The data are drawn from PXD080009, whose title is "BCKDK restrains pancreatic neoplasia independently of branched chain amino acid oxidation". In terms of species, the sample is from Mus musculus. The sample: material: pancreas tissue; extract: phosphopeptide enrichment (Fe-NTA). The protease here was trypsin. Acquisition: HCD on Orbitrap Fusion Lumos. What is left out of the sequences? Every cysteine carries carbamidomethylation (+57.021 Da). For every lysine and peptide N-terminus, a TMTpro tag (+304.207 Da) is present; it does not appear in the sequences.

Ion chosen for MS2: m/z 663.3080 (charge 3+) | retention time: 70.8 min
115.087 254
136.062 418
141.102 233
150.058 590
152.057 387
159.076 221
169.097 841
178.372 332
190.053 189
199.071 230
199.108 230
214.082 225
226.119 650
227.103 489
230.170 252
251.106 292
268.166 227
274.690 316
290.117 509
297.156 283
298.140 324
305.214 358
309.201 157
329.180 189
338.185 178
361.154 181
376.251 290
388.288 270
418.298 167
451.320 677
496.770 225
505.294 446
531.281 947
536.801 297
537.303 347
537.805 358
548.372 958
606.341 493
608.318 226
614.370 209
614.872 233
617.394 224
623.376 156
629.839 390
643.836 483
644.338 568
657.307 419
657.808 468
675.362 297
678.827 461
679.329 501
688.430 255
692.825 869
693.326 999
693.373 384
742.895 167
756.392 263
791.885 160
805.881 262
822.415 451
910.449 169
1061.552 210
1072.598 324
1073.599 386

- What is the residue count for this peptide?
  Length: 16 residues.

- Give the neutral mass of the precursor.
  1986.902 Da, from (m/z − 1.00728) × 3.

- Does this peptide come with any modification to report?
  Yes, the peptide has phosphorylation on S7.

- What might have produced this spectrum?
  {"LSSERDS(ph)PGAPQAGTM": "strong"}

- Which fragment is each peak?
  b10++ isotope 693.326
b7-H3PO4++ 531.281
b10++ 692.825
int PGA 226.119
y1+ 150.058
b10-H3PO4++ isotope 644.338
y3-H2O+ 290.117
b10-H3PO4++ 643.836
b9++ isotope 657.808
b9++ 657.307
tag ion 305.214
y2+ 251.106
int APQ 297.156
b12-H3PO4++ 756.392
b9-H3PO4++ 608.318
b6++ 496.770
b7-H3PO4+ 1061.552
y4-H2O+ 361.154
b1+ 418.298

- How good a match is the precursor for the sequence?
  Calculation gives m/z 663.3087, hence an error of -1.1 ppm.